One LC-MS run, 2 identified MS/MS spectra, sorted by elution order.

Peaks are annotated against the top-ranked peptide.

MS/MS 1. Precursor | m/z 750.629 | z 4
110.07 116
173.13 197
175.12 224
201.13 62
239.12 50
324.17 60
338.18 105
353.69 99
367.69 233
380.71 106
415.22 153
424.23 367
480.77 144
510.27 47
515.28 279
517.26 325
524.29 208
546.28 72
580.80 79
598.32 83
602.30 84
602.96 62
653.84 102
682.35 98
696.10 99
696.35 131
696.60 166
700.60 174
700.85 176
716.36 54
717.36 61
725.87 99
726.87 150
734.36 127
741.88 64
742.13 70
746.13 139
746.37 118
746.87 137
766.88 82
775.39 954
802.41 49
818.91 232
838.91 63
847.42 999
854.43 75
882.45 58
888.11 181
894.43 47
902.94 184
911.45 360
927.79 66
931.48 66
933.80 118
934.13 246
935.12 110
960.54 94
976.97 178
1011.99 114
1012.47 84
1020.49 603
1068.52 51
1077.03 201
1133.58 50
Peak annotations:
ion	m/z
y1 +R	175.12
y9	931.48
y14^2+	726.87
y15^2+ +P	775.39
y15^3+	517.26
y16^2+ +S	818.91
y16^3+	546.28
y17^2+ +G	847.42
y18^2+ +Q	911.45
y19^2+ +M	976.97
y20^2+ +S	1020.49
y21^2+ +L	1077.03
y22^2+ +L	1133.58
y25^3+ +GTH	854.43
y26^3+ +T	888.11
y27^3+ +H	933.80
y27^4+	700.60
b2 +TV	201.13
b3 +H	338.18
b7	734.36
b7^2+	367.69
b8^2+ +L	424.23
b9 +L	960.54
b9^2+	480.77
b10^2+ +S	524.29
b12^2+ +MQ	653.84
b13^2+ +G	682.35
b14^2+ +S	725.87
y15-NH3^2+	766.88
y17-NH3^2+	838.91
y18-NH3^2+	902.94
y21-NH3^2+	1068.52
b7-H2O	716.36
b8-H2O^2+	415.22
b10-H2O^2+	515.28
b11-H2O^2+	580.80
b14-NH3^2+	717.36
a2	173.13
p-H2O^4+	746.13
p-NH3^4+	746.37
int(HT)	239.12
imm(H)	110.07
y27^4+ isotope	700.85
y27^3+ isotope	934.13
Potential peptides:
#1 TVHTGTHLLSMQGSPGGHNRPGTLMAADR 0.99

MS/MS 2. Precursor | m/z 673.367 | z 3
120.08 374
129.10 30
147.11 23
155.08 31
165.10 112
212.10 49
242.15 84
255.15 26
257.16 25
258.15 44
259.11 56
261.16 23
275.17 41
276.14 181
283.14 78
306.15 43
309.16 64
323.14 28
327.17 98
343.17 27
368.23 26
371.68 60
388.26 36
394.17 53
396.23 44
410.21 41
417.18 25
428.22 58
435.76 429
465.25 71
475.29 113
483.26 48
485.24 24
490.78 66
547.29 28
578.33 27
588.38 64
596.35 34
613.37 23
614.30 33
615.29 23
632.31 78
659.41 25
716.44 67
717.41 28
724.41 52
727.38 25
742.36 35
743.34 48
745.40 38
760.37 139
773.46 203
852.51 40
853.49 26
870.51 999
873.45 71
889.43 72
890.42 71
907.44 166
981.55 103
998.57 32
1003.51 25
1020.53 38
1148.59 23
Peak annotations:
ion	m/z
y1 +K	147.11
y2 +Q	275.17
y3 +L	388.26
y4 +S	475.29
y5 +L	588.38
y6 +A	659.41
y7 +G	716.44
y8 +G	773.46
y9 +P	870.51
y9^2+	435.76
y10 +Q	998.57
b2 +FQ	276.14
b7	760.37
b8 +F	907.44
b9 +L	1020.53
y1-H2O	129.10
y2-H2O	257.16
y2-NH3	258.15
y9-H2O	852.51
y10-NH3	981.55
y10-H2O^2+	490.78
b2-NH3	259.11
b7-H2O	742.36
b7-NH3	743.34
b8-H2O	889.43
b8-NH3	890.42
int(PG)	155.08
int(PGG)	212.10
int(LQ)	242.15
int(FL)	261.16
int(QPG)	283.14
int(TGF)	306.15
int(QPT-H2O)	309.16
int(QPT)	327.17
int(LQPG)	396.23
int(PTQT)	428.22
int(PGGALS)	483.26
int(PTQTG)	485.24
int(PTQTGF)	632.31
imm(F)	120.08
Potential peptides:
#1 FQPTQTGFLQPGGALSLQK 0.99

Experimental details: The sample is from Homo sapiens. Precursor fragmentation: HCD.